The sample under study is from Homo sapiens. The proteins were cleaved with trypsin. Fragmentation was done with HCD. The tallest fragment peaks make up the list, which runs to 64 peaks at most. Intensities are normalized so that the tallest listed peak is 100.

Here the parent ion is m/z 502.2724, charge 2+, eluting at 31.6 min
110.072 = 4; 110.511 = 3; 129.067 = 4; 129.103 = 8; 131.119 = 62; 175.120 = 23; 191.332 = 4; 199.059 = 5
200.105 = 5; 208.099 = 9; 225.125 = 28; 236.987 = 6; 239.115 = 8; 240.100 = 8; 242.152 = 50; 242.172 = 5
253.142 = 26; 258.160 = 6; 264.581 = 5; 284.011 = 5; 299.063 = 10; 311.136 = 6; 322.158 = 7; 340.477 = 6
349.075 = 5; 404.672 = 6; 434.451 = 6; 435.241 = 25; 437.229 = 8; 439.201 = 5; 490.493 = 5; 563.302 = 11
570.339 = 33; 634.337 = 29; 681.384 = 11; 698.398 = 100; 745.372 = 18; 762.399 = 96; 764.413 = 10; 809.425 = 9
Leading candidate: LQQAQLM(ox)R
Confidence: 90%
Not ruled out: LQQAQM(ox)LR - 10%
Another sequence also explains some of the peaks.
Modifications: oxidation on M7 | Monoisotopic mass: 1002.5280 Da | Error: +2.2 ppm | Bonds covered: 6 of 7 | From protein: CREB-binding protein (CREBBP, Q92793) | Protein's organism: Homo sapiens | Measured neutral mass: 1002.530 Da
Fragment matches (first sequence): 175.120 is y1; 200.105 is int QA; 225.125 is b2-NH3; 242.152 is b2; 258.160 is y2-CH4SO; 322.158 is y2; 435.241 is y3; 563.302 is y4; 570.339 is y5-CH4SO; 634.337 is y5; 698.398 is y6-CH4SO; 745.372 is y6-NH3; 762.399 is y6